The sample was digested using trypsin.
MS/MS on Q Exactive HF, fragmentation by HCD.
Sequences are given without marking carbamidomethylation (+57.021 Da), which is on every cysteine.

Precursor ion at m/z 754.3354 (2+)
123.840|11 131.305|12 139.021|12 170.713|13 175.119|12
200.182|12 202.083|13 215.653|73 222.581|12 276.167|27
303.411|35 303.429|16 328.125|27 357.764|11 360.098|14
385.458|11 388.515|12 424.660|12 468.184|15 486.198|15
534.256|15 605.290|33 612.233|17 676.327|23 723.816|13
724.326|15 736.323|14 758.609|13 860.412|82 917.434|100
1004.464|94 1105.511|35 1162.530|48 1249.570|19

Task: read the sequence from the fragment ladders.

Neutral mass 1506.656 Da (precursor m/z 754.3354, 2+).

The y series is read from the C-terminus and starts from water plus a proton (19.018):
y1 175.119: +156.101 = R
y2 276.167: +101.048 = T
y4 534.256: +258.089 = a mass that would fit E + E
y5 605.290: +71.034 = A
y6 676.327: +71.037 = A
y8 860.412: +184.085 = a gap (could be P + S, in either order)
y9 917.434: +57.022 = G
y10 1004.464: +87.030 = S
y11 1105.511: +101.047 = T
y12 1162.530: +57.019 = G
y13 1249.570: +87.040 = S
From the last y ion to the whole peptide (MH+): 258.09 = a mass that would fit E + E

That gives [258.09]SGTSG[184.085]AA[258.089]TR; these steps do not settle the rest.

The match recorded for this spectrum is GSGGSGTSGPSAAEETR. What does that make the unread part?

- GSGG: calculated 258.096, observed 258.09
- PS: calculated 184.085, observed 184.085
- EE: calculated 258.085, observed 258.089
Its calculated mass is 1506.655 Da, and the precursor gives 1506.656.

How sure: 0.99
Matched peaks:
mz,ion
175.12,y_1
202.08,b_3
276.17,y_2
328.13,b_5-H2O
486.20,b_7-H2O
534.26,y_4
605.29,y_5
676.33,y_6
860.41,y_8
917.43,y_9
1004.46,y_10
1105.51,y_11
1162.53,y_12
1249.57,y_13